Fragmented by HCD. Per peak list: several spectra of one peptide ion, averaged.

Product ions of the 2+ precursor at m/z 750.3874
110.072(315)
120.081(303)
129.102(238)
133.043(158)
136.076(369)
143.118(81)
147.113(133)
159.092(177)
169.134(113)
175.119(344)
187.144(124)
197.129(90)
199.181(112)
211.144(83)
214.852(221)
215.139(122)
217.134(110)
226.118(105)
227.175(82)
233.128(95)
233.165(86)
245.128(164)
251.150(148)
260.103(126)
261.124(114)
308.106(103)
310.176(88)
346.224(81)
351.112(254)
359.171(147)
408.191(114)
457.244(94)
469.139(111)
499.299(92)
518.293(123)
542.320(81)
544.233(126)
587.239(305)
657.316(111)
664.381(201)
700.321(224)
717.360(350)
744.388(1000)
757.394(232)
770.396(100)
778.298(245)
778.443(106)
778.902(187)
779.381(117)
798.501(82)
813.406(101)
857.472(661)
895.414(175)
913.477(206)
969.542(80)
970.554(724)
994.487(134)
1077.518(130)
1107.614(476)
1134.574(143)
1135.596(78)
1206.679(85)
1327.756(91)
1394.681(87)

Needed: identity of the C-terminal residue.
Arginine, written R.

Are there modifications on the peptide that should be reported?
Yes, report carbamylation on C2.

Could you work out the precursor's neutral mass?
1498.760 Da. Working: subtract the proton mass 1.00728 from the m/z, then multiply by 2.

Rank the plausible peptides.
FC[+43.0058]VHLIPETLER
Confidence in the match: 99%

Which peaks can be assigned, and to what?
immonium H 110.072 | immonium F 120.081 | y1 175.119 | y4 518.293 | y6 744.388 | y7 857.472 | y8 970.554 | y9 1107.614 | y10 1206.679

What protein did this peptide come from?
Riboflavin synthase (ribC, P0AFU8), residues 157 to 168.

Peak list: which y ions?
y1, y4, y6, y7, y8, y9 and y10.